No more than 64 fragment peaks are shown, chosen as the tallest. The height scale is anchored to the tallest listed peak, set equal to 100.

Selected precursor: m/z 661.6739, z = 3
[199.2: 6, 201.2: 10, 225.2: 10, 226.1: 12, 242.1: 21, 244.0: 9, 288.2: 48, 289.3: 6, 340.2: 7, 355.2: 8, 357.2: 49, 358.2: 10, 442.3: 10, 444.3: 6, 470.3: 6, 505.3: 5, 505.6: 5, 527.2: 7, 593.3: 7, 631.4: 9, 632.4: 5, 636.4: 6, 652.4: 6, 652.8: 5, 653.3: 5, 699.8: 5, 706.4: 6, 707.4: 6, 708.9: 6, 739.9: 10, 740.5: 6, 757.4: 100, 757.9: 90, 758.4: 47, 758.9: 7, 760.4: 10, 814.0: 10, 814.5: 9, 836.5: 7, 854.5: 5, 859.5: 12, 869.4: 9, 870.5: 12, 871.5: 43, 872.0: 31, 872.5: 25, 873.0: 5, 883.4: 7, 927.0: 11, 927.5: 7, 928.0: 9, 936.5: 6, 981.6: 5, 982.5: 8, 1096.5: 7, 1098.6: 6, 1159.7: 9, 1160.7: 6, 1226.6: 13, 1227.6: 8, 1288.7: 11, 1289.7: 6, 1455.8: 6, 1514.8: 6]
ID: LQDIPQEGDKVEVEDLR
How sure: 0.99
Close rivals: nothing close
PTMs: none
Chemical formula: C84H139N23O32
Precursor mass error: +2.1 ppm
Matched intensity: 46%
Cleavages seen: 10 of 16
From protein: CBS domain containing protein (Nmar_0832, A9A5L7)
Protein positions: 380-396
Order not shown by the fragments: L1-Q2, G8-K10, V13-D15, L16-R17
Ions assigned: 225.2 -> b2-NH3, 242.1 -> b2, 288.2 -> y2, 340.2 -> b3-NH3, 357.2 -> b3, 358.2 -> b3 M+1, 442.3 -> a4, 470.3 -> b4, 631.4 -> y5, 699.8 -> y12-H2O(2+), 708.9 -> y12(2+), 757.4 -> y13(2+), 760.4 -> y6, 814.0 -> y14(2+), 859.5 -> y7, 871.5 -> y15(2+), 927.0 -> y16-NH3(2+) or y16-H2O(2+), 1159.7 -> y10, 1160.7 -> y10 M+1, 1288.7 -> y11, 1289.7 -> y11 M+1

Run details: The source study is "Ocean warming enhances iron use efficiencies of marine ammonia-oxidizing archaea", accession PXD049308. The sample originates from Nitrosopumilus maritimus SCM1. Digest: trypsin. The experiment used Orbitrap Fusion as its mass spectrometer. Fragment masses are of low resolution, good to about 0.5 m/z.